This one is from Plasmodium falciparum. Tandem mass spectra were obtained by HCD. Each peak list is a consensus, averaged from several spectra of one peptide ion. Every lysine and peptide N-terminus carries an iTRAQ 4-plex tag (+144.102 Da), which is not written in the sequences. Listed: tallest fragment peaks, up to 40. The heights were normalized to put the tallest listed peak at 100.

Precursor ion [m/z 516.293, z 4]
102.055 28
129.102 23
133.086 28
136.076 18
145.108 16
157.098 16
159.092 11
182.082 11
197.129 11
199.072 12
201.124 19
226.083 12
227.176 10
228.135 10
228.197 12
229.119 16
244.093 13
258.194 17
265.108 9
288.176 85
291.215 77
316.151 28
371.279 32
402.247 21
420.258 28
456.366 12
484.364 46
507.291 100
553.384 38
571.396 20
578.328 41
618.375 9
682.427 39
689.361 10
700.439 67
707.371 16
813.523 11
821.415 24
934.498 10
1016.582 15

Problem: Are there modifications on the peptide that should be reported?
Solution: No, nothing to report.

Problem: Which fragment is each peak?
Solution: {"291.215": "y1 +K", "420.258": "y2 +E", "507.291": "y3 +S", "578.328": "y4 +A", "707.371": "y5 +E", "821.415": "y6 +N", "934.498": "y7 +L", "258.194": "b1 +I", "371.279": "b2 +L", "484.364": "b3 +L", "571.396": "b4 +S", "700.439": "b5 +E", "813.523": "b6 +I", "402.247": "y2-H2O", "689.361": "y5-H2O", "553.384": "b4-H2O", "682.427": "b5-H2O", "456.366": "a3", "201.124": "int LS", "226.083": "int NE-H2O", "227.176": "int LL", "228.135": "int LN", "229.119": "int DI", "244.093": "int NE", "316.151": "int ISD", "102.055": "Imm-E", "145.108": "whole tag"}

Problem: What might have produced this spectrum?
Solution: ILLSEISDILNEASEK (99%)